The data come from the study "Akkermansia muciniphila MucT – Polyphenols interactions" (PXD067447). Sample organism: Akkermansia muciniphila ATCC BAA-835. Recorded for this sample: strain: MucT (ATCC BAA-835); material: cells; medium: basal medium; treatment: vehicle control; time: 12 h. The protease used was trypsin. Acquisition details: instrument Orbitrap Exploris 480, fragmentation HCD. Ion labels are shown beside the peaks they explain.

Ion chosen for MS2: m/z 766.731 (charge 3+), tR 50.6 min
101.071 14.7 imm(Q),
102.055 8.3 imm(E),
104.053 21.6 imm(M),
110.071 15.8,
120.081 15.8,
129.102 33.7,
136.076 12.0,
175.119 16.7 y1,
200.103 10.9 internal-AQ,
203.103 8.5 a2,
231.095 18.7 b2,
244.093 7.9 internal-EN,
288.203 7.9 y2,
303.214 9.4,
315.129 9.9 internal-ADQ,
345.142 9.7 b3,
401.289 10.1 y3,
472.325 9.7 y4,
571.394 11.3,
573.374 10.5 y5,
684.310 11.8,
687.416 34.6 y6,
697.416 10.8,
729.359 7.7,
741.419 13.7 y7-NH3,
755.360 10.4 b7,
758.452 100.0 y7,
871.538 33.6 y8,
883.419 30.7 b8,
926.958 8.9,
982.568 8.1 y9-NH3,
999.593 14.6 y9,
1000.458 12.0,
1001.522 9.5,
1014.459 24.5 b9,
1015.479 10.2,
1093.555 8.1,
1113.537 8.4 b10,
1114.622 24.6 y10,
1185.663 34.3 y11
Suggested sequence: TENPELAQMVADQIANTALLR (almost certain)
Modified residues: none
Chemical formula: C97H164N28O34S
Calculated mass: 2297.1685 Da
Share of listed intensity explained: 74%
Bonds covered: 16 of 20
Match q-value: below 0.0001
Source protein: Chaperone protein HtpG (htpG, B2UP42)
Organism: Akkermansia muciniphila
Order not fixed by the main ion series: T1-E2, P4-A7